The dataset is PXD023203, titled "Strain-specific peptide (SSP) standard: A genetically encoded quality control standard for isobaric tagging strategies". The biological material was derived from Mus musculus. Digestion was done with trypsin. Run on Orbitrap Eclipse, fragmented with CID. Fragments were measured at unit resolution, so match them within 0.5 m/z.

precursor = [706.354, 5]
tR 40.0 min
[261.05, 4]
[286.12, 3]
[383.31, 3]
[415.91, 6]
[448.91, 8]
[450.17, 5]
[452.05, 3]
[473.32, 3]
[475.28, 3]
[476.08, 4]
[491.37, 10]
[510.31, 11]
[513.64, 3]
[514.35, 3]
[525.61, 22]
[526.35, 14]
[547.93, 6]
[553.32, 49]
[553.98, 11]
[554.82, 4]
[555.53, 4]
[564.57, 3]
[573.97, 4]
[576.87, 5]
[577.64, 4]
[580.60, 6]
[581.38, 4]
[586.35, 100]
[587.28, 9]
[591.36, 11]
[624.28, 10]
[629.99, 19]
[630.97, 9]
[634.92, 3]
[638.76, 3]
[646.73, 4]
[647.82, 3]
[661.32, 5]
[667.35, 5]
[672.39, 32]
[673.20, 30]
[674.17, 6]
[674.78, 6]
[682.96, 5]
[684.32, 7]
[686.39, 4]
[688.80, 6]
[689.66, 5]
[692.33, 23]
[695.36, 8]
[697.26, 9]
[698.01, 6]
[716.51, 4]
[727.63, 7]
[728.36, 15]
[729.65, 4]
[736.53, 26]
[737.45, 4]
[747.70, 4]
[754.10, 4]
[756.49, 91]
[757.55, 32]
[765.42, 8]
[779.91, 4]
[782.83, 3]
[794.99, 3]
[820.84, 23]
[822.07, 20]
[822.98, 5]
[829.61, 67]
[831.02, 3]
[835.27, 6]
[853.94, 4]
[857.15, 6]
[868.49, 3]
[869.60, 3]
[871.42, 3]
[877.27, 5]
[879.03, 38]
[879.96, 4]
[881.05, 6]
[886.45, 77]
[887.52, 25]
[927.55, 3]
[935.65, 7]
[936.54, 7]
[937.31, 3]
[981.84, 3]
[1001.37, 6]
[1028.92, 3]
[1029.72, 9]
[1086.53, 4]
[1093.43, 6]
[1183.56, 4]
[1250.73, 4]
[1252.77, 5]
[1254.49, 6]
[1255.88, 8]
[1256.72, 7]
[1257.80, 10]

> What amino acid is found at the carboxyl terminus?
Arginine (R)

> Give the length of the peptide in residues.
It has 30 residues.

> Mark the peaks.
692.33 is y13^2+, 756.49 is y15^2+ +GA, 886.45 is y17^2+ +ME, 591.36 is y17^3+, 686.39 is b3 +[+304.2071]-RPQ, 525.61 is b6^2+ +YSN, 672.39 is b9^2+ +PPV, 736.53 is b10^2+ +Q, 829.61 is b12^2+ +GE, 879.03 is b13^2+ +V, 510.31 is y4-NH3

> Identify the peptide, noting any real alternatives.
[+304.2071]-RPQYSNPPVQGEVMEGADNQGAGEQGRPVR
Reliability: 99%

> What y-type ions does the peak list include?
y13, y15 and y17.

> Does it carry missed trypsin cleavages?
No missed cleavages.

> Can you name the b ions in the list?
b3, b6, b9, b10, b12 and b13.

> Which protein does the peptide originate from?
Y-box-binding protein 1 (Ybx1, P62960), residues 203 to 232.